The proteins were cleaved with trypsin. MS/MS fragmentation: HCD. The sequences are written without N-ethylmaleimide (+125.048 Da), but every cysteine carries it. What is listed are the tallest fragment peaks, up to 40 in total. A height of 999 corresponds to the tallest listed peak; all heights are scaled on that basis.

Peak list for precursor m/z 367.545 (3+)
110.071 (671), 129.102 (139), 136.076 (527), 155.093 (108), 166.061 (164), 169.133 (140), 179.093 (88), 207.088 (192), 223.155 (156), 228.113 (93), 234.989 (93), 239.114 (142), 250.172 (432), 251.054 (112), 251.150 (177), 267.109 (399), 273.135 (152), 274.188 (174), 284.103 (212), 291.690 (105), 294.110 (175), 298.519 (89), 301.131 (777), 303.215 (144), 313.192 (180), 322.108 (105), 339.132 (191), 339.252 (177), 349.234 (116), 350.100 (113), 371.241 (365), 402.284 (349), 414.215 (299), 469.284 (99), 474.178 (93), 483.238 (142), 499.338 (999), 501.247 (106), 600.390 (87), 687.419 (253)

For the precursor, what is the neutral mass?
In daltons, 1099.613, from (m/z − 1.00728) × 3.

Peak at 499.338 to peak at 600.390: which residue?
A residue mass of 101.048, that of threonine (T), matches the observed gap of 101.052.

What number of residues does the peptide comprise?
The peptide has 9 residues.

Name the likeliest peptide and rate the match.
YHLSTPVRK 0.99

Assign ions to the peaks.
Imm-H at 110.07; y1-H2O at 129.10; Imm-Y at 136.08; internal HL-CO at 223.16; y4²⁺ at 250.17; internal HL at 251.15; a2 at 273.14; y5-H2O²⁺ at 291.69; b2 at 301.13; y2 at 303.22; y8³⁺ at 313.19; y3 at 402.28; b3 at 414.22; y8²⁺ at 469.28; b4-H2O at 483.24; y4 at 499.34; b4 at 501.25; y5 at 600.39; y6 at 687.42